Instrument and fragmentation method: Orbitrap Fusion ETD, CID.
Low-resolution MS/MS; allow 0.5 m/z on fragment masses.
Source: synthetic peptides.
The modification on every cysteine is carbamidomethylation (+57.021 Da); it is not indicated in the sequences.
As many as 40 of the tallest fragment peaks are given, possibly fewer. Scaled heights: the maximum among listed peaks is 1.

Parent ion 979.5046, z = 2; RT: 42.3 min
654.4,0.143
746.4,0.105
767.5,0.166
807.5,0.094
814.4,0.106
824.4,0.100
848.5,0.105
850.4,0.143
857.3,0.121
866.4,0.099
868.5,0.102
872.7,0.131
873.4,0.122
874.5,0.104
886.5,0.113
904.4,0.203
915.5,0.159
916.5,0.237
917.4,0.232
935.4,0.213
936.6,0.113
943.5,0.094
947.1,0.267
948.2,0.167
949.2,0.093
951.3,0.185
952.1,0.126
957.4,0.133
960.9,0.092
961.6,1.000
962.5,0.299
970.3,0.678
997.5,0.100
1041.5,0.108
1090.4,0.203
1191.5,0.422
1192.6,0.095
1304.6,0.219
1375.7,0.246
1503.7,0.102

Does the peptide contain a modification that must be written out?
No, nothing to report.

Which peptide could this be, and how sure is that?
{"PLMIQALTESQNEELNK": "90%"}

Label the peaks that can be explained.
{"b_6": 654.4, "y_6": 746.4, "b_7": 767.5, "b_8": 868.5, "y_8": 961.6, "y_8 isotope": 962.5, "precursor-H2O²⁺": 970.3, "b_9": 997.5, "y_9": 1090.4, "y_10": 1191.5, "y_10 isotope": 1192.6, "y_11": 1304.6, "y_12": 1375.7, "y_13": 1503.7}

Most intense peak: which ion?
The identity of the m/z 961.6 peak is y_8: the last 8 residues (SQNEELNK), charge 1+.

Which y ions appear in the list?
y6, y8, y9, y10, y11, y12 and y13.

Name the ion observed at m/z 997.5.
The peak at m/z 997.5 belongs to b_9, i.e. the first 9 residues (PLMIQALTE), charge 1+.

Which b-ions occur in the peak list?
b6, b7, b8 and b9.